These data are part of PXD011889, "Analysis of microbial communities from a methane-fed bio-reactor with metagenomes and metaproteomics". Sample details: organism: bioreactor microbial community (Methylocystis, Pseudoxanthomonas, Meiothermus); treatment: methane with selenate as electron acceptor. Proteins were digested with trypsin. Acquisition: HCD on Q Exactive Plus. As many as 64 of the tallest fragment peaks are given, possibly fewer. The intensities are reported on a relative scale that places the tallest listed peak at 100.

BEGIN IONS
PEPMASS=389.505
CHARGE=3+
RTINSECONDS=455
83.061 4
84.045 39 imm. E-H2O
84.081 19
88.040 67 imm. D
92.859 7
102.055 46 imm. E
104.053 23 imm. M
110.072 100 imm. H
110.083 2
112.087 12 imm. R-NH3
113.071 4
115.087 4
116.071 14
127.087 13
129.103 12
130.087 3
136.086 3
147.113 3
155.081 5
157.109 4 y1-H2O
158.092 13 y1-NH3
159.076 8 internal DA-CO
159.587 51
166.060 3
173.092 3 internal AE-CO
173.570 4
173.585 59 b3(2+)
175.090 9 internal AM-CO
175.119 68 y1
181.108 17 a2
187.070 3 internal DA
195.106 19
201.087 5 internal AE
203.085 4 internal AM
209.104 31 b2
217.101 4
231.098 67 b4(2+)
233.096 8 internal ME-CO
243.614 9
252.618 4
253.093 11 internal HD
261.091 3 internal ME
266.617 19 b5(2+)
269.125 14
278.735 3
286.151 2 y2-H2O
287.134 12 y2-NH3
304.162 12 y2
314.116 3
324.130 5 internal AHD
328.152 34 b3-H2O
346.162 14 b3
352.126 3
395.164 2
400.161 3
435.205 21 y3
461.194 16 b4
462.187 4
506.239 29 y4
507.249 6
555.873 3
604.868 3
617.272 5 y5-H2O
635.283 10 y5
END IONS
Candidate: HAHDAEAMER
How sure: 99%
Calculated mass: 1165.4935 Da
Intensity explained: 77%
Cleavages seen: 8 of 9
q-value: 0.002
Measured neutral mass: 1165.493 Da
Order taken from the database: H1-A2